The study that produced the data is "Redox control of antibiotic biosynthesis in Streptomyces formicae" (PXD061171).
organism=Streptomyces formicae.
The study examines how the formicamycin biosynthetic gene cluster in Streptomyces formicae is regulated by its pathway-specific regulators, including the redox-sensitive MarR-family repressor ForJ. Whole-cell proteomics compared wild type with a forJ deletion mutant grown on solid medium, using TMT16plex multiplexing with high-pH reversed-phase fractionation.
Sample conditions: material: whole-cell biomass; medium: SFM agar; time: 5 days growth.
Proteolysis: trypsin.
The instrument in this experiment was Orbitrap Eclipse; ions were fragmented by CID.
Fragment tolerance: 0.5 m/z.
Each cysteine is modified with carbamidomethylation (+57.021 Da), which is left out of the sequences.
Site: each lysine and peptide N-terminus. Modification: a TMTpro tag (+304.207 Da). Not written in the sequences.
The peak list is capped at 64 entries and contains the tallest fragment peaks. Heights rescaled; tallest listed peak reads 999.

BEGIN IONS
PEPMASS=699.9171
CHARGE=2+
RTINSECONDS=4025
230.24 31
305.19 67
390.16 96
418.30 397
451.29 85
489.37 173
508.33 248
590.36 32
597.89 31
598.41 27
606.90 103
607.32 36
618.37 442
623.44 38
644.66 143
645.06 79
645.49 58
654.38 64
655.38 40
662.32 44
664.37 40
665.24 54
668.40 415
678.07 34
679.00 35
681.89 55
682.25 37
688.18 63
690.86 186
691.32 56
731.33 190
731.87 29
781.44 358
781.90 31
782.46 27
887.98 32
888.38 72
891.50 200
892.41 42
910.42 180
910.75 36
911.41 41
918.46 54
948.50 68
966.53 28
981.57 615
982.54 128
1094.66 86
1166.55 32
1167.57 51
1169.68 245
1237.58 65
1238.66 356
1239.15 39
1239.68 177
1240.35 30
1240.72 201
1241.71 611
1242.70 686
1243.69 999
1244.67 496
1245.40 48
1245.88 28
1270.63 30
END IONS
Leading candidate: LAELCGK (99%)
Modified residues: only the fixed ones; Calculated monoisotopic mass: 1397.8198 Da; Error: -0.1 ppm; Source protein: ornithine aminotransferase (KY5_4935c, A0A291QES3); Location: 104-110; Species: Streptomyces formicae; Measured neutral mass: 1397.820 Da; Order not shown by the fragments: none
Peaks accounted for:
981.57	y6
618.37	b3
668.40	y3
418.30	b1
781.44	y4
508.33	y2
891.50	b5
731.33	b4
690.86	precursor-H2O++
910.42	y5
489.37	b2
982.54	y6 isotope
390.16	a1
451.29	y1
948.50	b6
590.36	a3